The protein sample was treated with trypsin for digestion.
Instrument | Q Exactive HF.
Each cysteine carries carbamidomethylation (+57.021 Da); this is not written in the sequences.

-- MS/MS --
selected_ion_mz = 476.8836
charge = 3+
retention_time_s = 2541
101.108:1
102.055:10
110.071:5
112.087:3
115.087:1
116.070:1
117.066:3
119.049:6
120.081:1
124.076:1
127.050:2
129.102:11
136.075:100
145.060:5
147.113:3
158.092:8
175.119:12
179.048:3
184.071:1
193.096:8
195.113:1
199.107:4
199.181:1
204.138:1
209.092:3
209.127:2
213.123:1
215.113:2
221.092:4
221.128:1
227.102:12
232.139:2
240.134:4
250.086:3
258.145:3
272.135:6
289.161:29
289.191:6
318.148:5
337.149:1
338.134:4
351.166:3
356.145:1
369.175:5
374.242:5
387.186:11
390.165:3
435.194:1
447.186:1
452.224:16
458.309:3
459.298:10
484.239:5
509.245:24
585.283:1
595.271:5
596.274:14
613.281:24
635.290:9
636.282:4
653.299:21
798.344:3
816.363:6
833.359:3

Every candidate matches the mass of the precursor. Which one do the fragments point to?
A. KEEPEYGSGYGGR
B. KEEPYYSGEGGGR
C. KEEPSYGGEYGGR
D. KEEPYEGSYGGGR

Final answer: A, KEEPEYGSGYGGR. Matches (b and y ions) = 13 for A, 6 for B, 7 for C and 10 for D.

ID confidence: 99%
Assignments: {"175.119": "y1", "232.139": "y2", "289.161": "y3", "452.224": "y4", "509.245": "y5", "596.274": "y6", "653.299": "y7", "816.363": "y8", "258.145": "b2", "387.186": "b3", "484.239": "b4", "613.281": "b5", "833.359": "b7", "158.092": "y1-NH3", "215.113": "y2-NH3", "272.135": "y3-NH3", "435.194": "y4-NH3", "635.290": "y7-H2O", "318.148": "y7-H2O++", "798.344": "y8-H2O", "240.134": "b2-H2O", "369.175": "b3-H2O", "595.271": "b5-H2O", "101.108": "a1", "585.283": "a5", "117.066": "internal GS-CO", "127.050": "internal GS-H2O", "145.060": "internal GS", "193.096": "internal YG-CO", "199.107": "internal EP-CO", "209.092": "internal EP-H2O", "221.092": "internal YG", "227.102": "internal EP", "338.134": "internal EEP-H2O", "356.145": "internal EEP", "390.165": "internal PEY", "447.186": "internal PEYG", "102.055": "Imm-E", "112.087": "Imm-R-NH3", "136.075": "Imm-Y"}